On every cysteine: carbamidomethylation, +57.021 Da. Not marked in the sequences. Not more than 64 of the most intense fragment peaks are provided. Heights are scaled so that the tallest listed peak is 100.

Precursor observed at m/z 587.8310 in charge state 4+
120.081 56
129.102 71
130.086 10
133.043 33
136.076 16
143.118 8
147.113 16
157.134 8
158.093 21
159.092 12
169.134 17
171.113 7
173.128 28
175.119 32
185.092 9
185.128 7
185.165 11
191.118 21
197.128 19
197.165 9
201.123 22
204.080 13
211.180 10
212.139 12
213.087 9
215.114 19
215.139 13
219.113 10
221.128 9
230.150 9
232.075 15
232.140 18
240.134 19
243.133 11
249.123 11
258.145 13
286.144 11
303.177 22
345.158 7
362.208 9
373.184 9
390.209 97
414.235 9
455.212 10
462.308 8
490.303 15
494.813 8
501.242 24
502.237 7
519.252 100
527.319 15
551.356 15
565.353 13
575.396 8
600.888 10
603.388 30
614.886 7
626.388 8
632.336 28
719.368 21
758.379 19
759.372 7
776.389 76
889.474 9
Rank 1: KTFIIKDGILVCALGSLESAGR
Probability: 0.99
Mods: only the fixed ones; Monoisotopic mass: 2347.2934 Da; Precursor error: +0.7 ppm; Backbone bonds with an ion: 14 of 21; From protein: TldD/PmbA family protein (TDE_2406, Q73JL2); Protein positions: 316-337; Neutral mass: 2347.295 Da; Residues the ladder does not order: K1-T2, F3-I4, K6-L10, C12-A13
Fragment ions: 120.081 immonium F | 133.043 immonium C(cam) | 143.118 GI-CO internal | 157.134 AL-CO internal | 158.093 y(1)-NH3 | 171.113 GI internal | 173.128 SL-CO internal | 175.119 y(1) | 185.128 AL internal | 201.123 SL internal | 204.080 CA-CO internal | 212.139 b(2)-H2O | 215.114 y(2)-NH3 | 215.139 LE-CO internal | 221.128 TF-CO internal | 230.150 b(2) | 232.075 CA internal | 232.140 y(2) | 240.134 LGS-H2O internal | 243.133 LE internal | 249.123 TF internal | 258.145 LGS internal | 303.177 y(3) | 345.158 CAL internal | 362.208 TFI internal | 373.184 y(4)-NH3 | 390.209 y(4) | 414.235 IKDG internal | 462.308 a(4) | 490.303 b(4) | 501.242 y(5)-H2O | 519.252 y(5) | 565.353 b(10)++ | 603.388 b(5) | 614.886 b(11)++ | 632.336 y(6) | 719.368 y(7) | 758.379 y(8)-H2O | 776.389 y(8) | 889.474 y(9)

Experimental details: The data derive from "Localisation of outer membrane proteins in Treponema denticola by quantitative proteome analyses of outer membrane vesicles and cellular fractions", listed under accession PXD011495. Organism(s): Treponema denticola ATCC 35405. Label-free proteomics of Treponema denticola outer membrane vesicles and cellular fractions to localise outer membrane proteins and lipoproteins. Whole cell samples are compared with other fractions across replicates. Sample details: strain: ATCC 35405. Digestion: trypsin. The mass spectrometer used for acquisition was Q Exactive.